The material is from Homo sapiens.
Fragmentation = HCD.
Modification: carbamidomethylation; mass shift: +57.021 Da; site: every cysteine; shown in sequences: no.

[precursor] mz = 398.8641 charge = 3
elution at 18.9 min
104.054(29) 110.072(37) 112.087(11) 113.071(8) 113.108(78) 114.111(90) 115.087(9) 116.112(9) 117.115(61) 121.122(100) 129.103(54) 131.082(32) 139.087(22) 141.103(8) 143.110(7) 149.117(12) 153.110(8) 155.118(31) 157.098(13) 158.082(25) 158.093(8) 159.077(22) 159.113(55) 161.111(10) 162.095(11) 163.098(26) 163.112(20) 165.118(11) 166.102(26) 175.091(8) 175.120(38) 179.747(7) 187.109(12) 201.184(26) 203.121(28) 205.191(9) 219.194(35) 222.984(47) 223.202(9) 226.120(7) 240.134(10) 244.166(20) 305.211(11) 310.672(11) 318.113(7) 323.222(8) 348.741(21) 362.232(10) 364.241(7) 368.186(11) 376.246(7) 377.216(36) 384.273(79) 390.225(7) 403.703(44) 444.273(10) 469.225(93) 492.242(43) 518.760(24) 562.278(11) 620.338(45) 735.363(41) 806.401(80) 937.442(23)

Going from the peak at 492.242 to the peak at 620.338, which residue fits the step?
The step is 128.096; lysine (K) has residue mass 128.095 and matches it.

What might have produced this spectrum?
ASVMADKDTTR
P(correct): 99%

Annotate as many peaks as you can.
175.120: y1
377.216: y3
492.242: y4
620.338: y5
310.672: y5++
735.363: y6
368.186: y6++
806.401: y7
403.703: y7++
937.442: y8
469.225: y8++
518.760: y9++
562.278: y10++
159.077: b2
158.093: y1-NH3
240.134: b3-H2O
131.082: a2
318.113: MAD internal
104.054: imm. M
112.087: imm. R-NH3